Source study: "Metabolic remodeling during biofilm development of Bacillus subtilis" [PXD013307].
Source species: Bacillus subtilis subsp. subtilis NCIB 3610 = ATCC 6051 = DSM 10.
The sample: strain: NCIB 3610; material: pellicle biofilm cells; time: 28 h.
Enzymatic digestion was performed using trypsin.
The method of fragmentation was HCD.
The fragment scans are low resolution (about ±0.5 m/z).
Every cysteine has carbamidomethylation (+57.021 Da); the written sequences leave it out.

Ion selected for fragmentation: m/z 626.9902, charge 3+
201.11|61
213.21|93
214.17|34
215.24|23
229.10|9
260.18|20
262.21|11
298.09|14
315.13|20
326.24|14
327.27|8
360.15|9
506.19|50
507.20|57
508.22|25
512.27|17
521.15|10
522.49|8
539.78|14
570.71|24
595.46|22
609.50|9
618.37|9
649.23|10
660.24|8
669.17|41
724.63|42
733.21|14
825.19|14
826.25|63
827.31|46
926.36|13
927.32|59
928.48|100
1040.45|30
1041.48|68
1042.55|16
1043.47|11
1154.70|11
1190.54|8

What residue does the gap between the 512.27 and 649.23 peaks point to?
Gap: 136.96 | Match: histidine (H) | Residue mass: 137.06

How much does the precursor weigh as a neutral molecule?
1877.949 Da, obtained as 3 × (m/z − 1.00728).

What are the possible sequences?
DIWQFGELLQHHDLK, 99%

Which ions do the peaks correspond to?
- a2, 201.11
- b2, 229.10
- y2, 260.18
- y4, 512.27
- y10++, 595.46
- y5, 649.23
- y11++, 669.17
- y12++, 733.21
- y13++, 826.25

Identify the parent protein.
Uncharacterized protein YgxA (ygxA, Q04385), residues 234 to 248.